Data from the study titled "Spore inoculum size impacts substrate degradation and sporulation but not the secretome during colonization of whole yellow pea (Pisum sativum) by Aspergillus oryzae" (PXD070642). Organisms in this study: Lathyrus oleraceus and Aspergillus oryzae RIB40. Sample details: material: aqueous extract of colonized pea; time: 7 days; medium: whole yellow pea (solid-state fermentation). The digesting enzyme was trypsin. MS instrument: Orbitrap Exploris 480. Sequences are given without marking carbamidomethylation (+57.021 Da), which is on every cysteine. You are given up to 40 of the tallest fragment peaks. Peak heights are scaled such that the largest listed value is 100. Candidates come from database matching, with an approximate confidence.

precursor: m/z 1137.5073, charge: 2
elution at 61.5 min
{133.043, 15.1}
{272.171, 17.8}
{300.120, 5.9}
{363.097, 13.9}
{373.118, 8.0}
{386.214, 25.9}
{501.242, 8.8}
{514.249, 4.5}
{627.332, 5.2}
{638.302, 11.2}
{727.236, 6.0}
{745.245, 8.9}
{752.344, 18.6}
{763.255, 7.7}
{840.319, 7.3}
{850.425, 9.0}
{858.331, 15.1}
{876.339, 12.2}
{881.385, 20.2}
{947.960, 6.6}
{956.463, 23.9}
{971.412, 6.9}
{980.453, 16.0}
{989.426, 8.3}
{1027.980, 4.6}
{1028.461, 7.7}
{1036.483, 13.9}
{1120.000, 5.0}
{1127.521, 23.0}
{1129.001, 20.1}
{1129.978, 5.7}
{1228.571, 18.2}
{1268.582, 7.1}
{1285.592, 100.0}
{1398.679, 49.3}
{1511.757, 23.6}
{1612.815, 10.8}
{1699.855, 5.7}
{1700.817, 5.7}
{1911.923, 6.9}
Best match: SDCPDSTLLGTFVENHDNPR
Est. probability: 99%
Theoretical neutral mass: 2273.0019 Da
Precursor error: -0.8 ppm
Matched intensity: 92%
Bonds covered: 16 of 19
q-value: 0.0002
Order not fixed by the main ion series: S1-D2, P4-D5, P19-R20
Assignments: [(272.171, "y_2"), (386.214, "y_3"), (501.242, "y_4"), (638.302, "y_5"), (752.344, "y_6"), (881.385, "y_7"), (980.453, "y_8"), (1127.521, "y_9"), (1228.571, "y_10"), (1285.592, "y_11"), (1398.679, "y_12"), (1511.757, "y_13"), (1612.815, "y_14"), (1699.855, "y_15"), (850.425, "y_15^2+"), (1911.923, "y_17"), (956.463, "y_17^2+"), (1036.483, "y_18^2+"), (363.097, "b_3"), (763.255, "b_7"), (876.339, "b_8"), (989.426, "b_9"), (947.960, "y_17-NH3^2+"), (745.245, "b_7-H2O"), (858.331, "b_8-H2O"), (971.412, "b_9-H2O"), (1129.001, "p-NH3^2+"), (300.120, "int(PDS)"), (373.118, "int(DCP)"), (514.249, "int(PDSTL)"), (627.332, "int(PDSTLL)"), (133.043, "imm(C(cam))")]